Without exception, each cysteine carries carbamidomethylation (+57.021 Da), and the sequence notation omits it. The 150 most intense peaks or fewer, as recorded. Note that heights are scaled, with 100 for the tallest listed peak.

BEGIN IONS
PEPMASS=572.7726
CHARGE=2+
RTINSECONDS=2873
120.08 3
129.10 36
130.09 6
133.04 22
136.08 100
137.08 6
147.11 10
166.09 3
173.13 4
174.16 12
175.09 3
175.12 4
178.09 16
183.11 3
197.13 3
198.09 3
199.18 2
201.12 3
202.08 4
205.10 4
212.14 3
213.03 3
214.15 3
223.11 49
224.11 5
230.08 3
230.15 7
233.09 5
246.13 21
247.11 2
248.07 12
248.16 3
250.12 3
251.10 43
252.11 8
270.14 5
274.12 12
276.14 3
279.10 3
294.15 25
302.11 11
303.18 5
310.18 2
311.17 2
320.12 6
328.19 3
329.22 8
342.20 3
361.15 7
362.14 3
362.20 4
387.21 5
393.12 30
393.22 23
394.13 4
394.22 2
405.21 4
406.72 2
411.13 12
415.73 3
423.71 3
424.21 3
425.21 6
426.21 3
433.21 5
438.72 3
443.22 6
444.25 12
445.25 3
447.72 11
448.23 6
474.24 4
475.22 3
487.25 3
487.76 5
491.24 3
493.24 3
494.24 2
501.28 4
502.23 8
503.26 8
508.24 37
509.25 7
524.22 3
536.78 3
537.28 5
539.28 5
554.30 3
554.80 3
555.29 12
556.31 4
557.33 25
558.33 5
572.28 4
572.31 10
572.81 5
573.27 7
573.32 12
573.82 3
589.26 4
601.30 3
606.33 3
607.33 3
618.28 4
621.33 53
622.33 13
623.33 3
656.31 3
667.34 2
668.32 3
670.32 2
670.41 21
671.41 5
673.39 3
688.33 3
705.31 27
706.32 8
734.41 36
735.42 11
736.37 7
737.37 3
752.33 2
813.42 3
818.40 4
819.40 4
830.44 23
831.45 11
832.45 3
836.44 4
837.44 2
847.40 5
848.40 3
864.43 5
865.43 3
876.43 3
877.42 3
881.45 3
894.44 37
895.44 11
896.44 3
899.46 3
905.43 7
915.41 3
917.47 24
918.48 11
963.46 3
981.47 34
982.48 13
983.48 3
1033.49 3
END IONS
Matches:
#1 YSCLLDVM[Oxidation]K 99%
PTMs: oxidation on M8
Chemical formula: C49H81N11O16S2
Mass error: +0.2 ppm
Intensity explained: 71%
Cleavages seen: 8 of 8
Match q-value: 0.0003
From protein: Coi1p (COI1, Q5A799)
Neutral mass: 1143.531 Da
Residues whose order the peaks leave open: none
Peak assignments: 129.10: y(1)-H2O; 130.09: y(1)-NH3; 133.04: imm(C(cam)); 136.08: imm(Y); 137.08: imm(Y) M+1; 147.11: y(1); 223.11: a(2); 224.11: a(2) M+1; 230.15: y(2)-CH4SO; 233.09: b(2)-H2O; 246.13: internal CL-CO; 247.11: internal VM[Oxidation]; 248.07: internal SC; 251.10: b(2); 252.11: b(2) M+1; 274.12: internal CL; 276.14: y(2)-H2O; 294.15: y(2); 311.17: y(5)^2; 328.19: internal LDV; 329.22: y(3)-CH4SO; 342.20: internal LLD; 361.15: internal SCL; 362.14: internal DVM[Oxidation]; 387.21: internal CLL; 393.12: b(3)-H2O; 393.22: y(3); 394.13: b(3)-H2O M+1; 394.22: y(3) M+1; 411.13: b(3); 415.73: y(7)-CH4SO^2; 438.72: y(7)-H2O^2; 444.25: y(4)-CH4SO; 445.25: y(4)-CH4SO M+1; 447.72: y(7)^2; 448.23: y(7)^2 M+1; 474.24: internal SCLL; 475.22: internal LDVM[Oxidation]; 491.24: y(8)^2; 502.23: internal CLLD; 508.24: y(4); 509.25: y(4) M+1; 524.22: b(4); 557.33: y(5)-CH4SO; 558.33: y(5)-CH4SO M+1; 621.33: y(5); 622.33: y(5) M+1; 623.33: y(5) M+2; 670.41: y(6)-CH4SO; 671.41: y(6)-CH4SO M+1; 734.41: y(6); 735.42: y(6) M+1; 752.33: b(6); 830.44: y(7)-CH4SO; 831.45: y(7)-CH4SO M+1; 832.45: y(7)-CH4SO M+2; 876.43: y(7)-H2O; 877.42: y(7)-NH3; 894.44: y(7); 895.44: y(7) M+1; 896.44: y(7) M+2; 917.47: y(8)-CH4SO; 918.48: y(8)-CH4SO M+1; 963.46: y(8)-H2O; 981.47: y(8); 982.48: y(8) M+1; 983.48: y(8) M+2
Likely co-fragmented peptide: QISNLQQSISDAEQR (3+, m/z 572.96): 175.12: y(1); 303.18: y(2); 443.22: b(4); 503.26: y(4); 556.31: b(5); 618.28: y(5); 705.31: y(6); 818.40: y(7); 899.46: b(8); 905.43: y(8); 1033.49: y(9)

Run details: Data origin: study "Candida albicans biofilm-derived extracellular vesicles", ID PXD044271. The material is from Candida albicans. Conditions of this sample: strain: SC5314; material: biofilm-derived extracellular vesicles; medium: RPMI 1640 with HEPES; time: 48 h biofilm growth. The digesting enzyme was trypsin. Run on Q Exactive HF.